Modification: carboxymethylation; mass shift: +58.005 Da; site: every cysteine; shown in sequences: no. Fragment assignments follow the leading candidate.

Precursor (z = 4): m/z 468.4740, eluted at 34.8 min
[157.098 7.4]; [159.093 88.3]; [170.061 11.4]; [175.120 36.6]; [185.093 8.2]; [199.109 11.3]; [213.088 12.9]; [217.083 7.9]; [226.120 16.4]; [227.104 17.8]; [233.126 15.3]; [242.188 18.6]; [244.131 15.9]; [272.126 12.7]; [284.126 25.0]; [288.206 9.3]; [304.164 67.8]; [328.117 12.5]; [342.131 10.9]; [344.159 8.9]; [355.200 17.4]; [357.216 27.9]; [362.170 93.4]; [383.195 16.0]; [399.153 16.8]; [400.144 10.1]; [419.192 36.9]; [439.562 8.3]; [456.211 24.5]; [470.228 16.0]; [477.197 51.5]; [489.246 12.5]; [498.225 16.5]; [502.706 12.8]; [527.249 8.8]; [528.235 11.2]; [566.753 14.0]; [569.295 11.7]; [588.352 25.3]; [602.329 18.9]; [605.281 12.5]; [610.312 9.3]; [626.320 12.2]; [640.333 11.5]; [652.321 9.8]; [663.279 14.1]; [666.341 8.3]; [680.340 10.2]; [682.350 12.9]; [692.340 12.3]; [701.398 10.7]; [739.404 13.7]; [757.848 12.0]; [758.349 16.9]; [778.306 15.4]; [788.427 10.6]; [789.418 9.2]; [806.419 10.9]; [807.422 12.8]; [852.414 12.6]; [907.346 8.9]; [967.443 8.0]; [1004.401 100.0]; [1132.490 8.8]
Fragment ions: no ion series assigned
Candidates: no reliable match
Neutral mass: 1869.867 Da

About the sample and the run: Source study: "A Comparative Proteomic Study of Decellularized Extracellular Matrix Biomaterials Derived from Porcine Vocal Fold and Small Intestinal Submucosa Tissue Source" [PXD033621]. Species: Sus scrofa. The enzyme used for digestion was trypsin. Instrument used: Orbitrap Fusion.